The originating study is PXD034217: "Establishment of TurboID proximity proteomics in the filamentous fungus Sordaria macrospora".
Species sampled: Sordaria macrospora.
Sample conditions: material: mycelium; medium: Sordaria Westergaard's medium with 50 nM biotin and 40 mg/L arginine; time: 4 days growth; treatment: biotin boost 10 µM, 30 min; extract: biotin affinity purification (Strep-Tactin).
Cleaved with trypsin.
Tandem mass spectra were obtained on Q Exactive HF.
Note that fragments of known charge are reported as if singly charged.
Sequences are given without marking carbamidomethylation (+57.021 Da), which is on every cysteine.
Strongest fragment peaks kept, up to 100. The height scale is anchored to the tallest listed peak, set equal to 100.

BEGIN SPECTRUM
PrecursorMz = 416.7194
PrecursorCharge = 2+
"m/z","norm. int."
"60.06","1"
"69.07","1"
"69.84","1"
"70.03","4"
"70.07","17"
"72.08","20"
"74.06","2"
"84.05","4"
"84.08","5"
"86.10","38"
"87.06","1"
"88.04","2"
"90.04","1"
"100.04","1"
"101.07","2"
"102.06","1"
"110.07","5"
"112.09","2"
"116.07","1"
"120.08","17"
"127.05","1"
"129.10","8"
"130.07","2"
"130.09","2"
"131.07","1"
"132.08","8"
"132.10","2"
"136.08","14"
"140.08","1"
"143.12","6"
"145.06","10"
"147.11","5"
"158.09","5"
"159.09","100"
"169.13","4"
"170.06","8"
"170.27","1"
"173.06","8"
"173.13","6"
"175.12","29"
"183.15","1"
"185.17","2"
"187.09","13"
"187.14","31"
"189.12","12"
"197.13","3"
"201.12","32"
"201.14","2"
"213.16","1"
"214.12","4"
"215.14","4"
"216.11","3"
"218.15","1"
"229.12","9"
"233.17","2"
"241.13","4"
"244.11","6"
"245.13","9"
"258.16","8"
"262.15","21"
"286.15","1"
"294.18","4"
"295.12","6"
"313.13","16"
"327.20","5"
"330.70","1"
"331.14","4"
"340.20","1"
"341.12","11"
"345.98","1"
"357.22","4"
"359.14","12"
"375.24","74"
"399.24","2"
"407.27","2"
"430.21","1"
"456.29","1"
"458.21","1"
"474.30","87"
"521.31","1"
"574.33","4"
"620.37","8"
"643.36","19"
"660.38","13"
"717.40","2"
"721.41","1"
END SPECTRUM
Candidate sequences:
1. N[Deamidated]GWVLSR, probability 0.99
Molecular formula: C37H57N11O11
Calculated monoisotopic mass: 831.4239 Da
Error: +0.4 ppm
Cleavages seen: 6 of 6
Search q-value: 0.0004
Species: Sordaria macrospora
Measured neutral mass: 831.424 Da
Order not shown by the fragments: none
Annotated peaks:
* 72.08 = immonium V
* 86.10 = immonium L/I
* 88.04 = a1
* 112.09 = immonium R-NH3
* 145.06 = a2
* 158.09 = y1-NH3
* 159.09 = immonium W
* 173.06 = b2
* 173.13 = internal LS-CO
* 175.12 = y1
* 185.17 = internal VL-CO
* 201.12 = internal LS
* 213.16 = internal VL
* 216.11 = internal GW-CO
* 244.11 = internal GW
* 245.13 = y2-NH3
* 262.15 = y2
* 330.70 = y5(2+)
* 331.14 = a3
* 341.12 = b3-H2O
* 357.22 = y3-H2O
* 359.14 = b3
* 375.24 = y3
* 399.24 = internal WVL
* 430.21 = a4
* 456.29 = y4-H2O
* 458.21 = b4
* 474.30 = y4
* 643.36 = y5-NH3
* 660.38 = y5
* 717.40 = y6